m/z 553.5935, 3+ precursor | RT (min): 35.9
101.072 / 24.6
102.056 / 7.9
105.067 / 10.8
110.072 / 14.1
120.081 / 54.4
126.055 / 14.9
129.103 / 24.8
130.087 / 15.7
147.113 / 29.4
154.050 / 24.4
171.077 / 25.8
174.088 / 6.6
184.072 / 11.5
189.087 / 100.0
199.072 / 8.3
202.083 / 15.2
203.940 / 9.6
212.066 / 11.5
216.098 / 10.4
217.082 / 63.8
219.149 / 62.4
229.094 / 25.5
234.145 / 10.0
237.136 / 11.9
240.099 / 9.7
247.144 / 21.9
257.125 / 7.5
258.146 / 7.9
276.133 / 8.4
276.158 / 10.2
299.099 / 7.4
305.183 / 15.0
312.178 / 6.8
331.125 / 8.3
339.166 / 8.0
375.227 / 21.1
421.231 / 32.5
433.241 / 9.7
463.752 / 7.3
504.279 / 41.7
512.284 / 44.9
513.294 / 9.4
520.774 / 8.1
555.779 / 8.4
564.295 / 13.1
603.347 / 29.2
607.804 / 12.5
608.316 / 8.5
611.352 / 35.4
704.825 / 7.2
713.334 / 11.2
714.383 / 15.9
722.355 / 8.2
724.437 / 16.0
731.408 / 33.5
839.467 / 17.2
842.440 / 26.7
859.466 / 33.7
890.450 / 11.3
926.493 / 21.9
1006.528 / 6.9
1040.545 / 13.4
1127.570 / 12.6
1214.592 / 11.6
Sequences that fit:
1) SENNSSNSDIVHVEK 0.99
PTMs: none
Calculated mass: 1657.7544 Da
Intensity explained: 50%
Cleavages seen: 13 of 14
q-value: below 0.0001
Neutral mass: 1657.759 Da
Assigned peaks: 147.113 (y1), 276.158 (y2), 375.227 (y3), 512.284 (y4), 611.352 (y5), 724.437 (y6), 839.467 (y7), 926.493 (y8), 463.752 (y8++), 1040.545 (y9), 520.774 (y9++), 1127.570 (y10), 564.295 (y10++), 1214.592 (y11), 607.804 (y11++), 217.082 (b2), 331.125 (b3), 129.103 (y1-H2O), 130.087 (y1-NH3), 258.146 (y2-H2O), 555.779 (y10-NH3++), 713.334 (y13-NH3++), 199.072 (b2-H2O), 189.087 (a2), 174.088 (int NS-CO), 184.072 (int NS-H2O), 202.083 (int NS), 229.094 (int NN), 237.136 (int VH), 102.056 (imm(E)), 110.072 (imm(H))

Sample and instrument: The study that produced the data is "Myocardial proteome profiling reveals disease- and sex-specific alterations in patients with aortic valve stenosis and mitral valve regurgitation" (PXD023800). The analysed material came from Homo sapiens. Sample details: run type: pooled QC; method: Q Exactive HF-X, label-free data-dependent acquisition, unfractionated. Protein cleavage by trypsin. The fragments were produced by HCD.